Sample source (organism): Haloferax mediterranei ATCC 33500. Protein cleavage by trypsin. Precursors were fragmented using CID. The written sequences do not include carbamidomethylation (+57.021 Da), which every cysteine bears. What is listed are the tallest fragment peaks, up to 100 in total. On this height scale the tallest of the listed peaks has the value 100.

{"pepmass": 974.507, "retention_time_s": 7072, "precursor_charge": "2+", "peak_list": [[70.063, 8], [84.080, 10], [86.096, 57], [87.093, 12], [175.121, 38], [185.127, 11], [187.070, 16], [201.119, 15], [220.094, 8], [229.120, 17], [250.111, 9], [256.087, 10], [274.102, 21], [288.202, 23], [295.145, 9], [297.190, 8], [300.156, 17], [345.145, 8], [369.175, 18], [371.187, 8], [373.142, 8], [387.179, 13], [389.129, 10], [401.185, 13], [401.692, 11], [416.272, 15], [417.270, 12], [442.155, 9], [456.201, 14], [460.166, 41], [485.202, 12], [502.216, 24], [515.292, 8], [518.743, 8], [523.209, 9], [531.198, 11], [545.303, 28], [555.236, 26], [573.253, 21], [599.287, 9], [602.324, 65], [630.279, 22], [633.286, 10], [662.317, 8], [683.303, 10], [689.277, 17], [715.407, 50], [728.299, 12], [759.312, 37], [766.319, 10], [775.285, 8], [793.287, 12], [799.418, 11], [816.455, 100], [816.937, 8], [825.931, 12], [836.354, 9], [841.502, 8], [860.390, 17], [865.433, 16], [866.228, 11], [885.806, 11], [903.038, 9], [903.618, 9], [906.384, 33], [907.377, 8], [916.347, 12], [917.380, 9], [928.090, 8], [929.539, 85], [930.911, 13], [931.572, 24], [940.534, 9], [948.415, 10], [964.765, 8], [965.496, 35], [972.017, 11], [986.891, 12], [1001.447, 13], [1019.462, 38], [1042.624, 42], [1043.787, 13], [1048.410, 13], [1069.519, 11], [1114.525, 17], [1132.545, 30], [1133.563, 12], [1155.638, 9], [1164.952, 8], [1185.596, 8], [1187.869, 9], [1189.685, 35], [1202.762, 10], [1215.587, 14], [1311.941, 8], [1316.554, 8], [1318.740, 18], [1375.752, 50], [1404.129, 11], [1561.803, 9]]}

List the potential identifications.
LDASDAGEFLITLGEQLR
Estimated confidence: 0.99
Next best: none close

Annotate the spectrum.
86.096	imm L/I
175.121	y1
187.070	DA internal
229.120	b2
274.102	DAS internal
288.202	y2
300.156	b3
369.175	b4-H2O
389.129	DASD internal
502.216	b5
545.303	y4
555.236	b6-H2O
573.253	b6
602.324	y5
630.279	b7
715.407	y6
759.312	b8
799.418	y7-NH3
816.455	y7
906.384	b9
929.539	y8
965.496	prec-H2O²⁺
1001.447	b10-H2O
1019.462	b10
1042.624	y9
1114.525	b11-H2O
1132.545	b11
1189.685	y10
1215.587	b12-H2O
1318.740	y11
1375.752	y12
1561.803	y14

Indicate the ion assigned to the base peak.
m/z 816.455 represents y7, namely the last 7 residues (TLGEQLR), charge 1+.

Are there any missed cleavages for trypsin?
No.